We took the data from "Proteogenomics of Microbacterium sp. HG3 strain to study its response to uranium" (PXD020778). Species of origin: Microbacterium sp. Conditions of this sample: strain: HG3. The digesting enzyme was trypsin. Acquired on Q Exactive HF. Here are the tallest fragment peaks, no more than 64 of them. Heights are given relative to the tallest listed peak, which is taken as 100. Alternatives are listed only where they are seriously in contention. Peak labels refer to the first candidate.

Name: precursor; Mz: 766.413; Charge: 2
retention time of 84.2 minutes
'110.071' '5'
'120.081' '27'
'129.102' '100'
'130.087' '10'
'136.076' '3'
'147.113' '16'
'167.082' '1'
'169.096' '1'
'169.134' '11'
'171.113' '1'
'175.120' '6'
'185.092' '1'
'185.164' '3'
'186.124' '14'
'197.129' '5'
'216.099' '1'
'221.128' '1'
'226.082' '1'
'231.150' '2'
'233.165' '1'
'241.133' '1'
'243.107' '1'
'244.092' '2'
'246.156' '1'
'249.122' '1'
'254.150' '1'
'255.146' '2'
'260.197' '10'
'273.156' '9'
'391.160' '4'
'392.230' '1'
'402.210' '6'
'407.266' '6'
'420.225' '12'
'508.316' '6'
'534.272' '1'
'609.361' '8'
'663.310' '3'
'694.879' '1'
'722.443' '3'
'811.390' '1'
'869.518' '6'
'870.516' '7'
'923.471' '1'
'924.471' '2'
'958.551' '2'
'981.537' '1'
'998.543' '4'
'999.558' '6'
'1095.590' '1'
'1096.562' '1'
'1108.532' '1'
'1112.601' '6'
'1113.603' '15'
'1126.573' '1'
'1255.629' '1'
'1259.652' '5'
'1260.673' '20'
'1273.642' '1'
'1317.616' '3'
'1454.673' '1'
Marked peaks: F immonium (120.081), y1-H2O (129.102), y1-NH3 (130.087), y1 (147.113), b3-H2O (255.146), y2 (260.197), b3 (273.156), FNE internal (391.160), a4 (392.230), b4-H2O (402.210), y3 (407.266), b4 (420.225), y4 (508.316), b5 (534.272), y5 (609.361), b6 (663.310), y6 (722.443), y7 (869.518), b8 (923.471), y8-NH3 (981.537), y8 (998.543), y9-NH3 (1095.590), b10-NH3 (1108.532), y9 (1112.601), y10 (1259.652)
Possible identities: {"SGKFNEFLTTFLK": "secure"}
Elemental formula: C73H110N16O20
Calculated mass: 1530.8082 Da
Share of listed intensity explained: 66%
Backbone bonds with an ion: 10 of 12
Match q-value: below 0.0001
Stretches of unproven order: S1-K3